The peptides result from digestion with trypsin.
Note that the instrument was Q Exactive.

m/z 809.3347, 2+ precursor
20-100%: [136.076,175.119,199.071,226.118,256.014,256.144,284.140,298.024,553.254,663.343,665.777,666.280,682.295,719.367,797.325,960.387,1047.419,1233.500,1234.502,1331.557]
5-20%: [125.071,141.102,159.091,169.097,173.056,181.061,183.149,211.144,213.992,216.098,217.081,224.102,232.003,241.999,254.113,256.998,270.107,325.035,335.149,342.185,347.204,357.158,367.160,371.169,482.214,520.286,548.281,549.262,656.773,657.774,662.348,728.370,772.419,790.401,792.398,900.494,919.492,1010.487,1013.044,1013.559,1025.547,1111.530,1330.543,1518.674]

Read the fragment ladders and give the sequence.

Taking the precursor at m/z 809.3347 with its charge of 2+, we get a neutral mass of 1616.655 Da.

y ladder from the C-terminus, baseline water + proton = 19.018:
y1 175.119: +156.101 = R
y2 335.149: +160.030 = C(+57.02)
y3 482.214: +147.065 = F
y4 553.254: +71.040 = A
y5 682.295: +129.041 = E
y6 797.325: +115.030 = D
y7 960.387: +163.062 = Y
y8 1047.419: +87.032 = S
y9 1233.500: +186.081 = W
y10 1330.543: +97.043 = P
Intact peptide (MH+) less the final y ion: 287.12 = maybe T + W; order not shown

Result: [287.12]PWSYDEAFC(cam)R, incomplete where a mass is shown.

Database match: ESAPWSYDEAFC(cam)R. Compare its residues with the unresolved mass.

ESA accounts for the 287.12 gap (calc. 287.112).
Its calculated mass is 1616.657 Da, and the precursor gives 1616.655.

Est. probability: 0.99
Fragment ions: 1047.42 (y8) | 960.39 (y7) | 682.30 (y5) | 136.08 (immonium Y) | 797.33 (y6) | 175.12 (y1) | 666.28 (y10^2+ isotope) | 1234.50 (y9 isotope) | 1233.50 (y9) | 1331.56 (y10 isotope) | 199.07 (b2-H2O) | 553.25 (y4) | 665.78 (y10^2+) | 1330.54 (y10) | 371.17 (PWS internal) | 482.21 (y3) | 159.09 (immonium W) | 270.11 (b3-H2O) | 335.15 (y2) | 217.08 (b2) | 656.77 (y10-H2O^2+) | 367.16 (b4-H2O)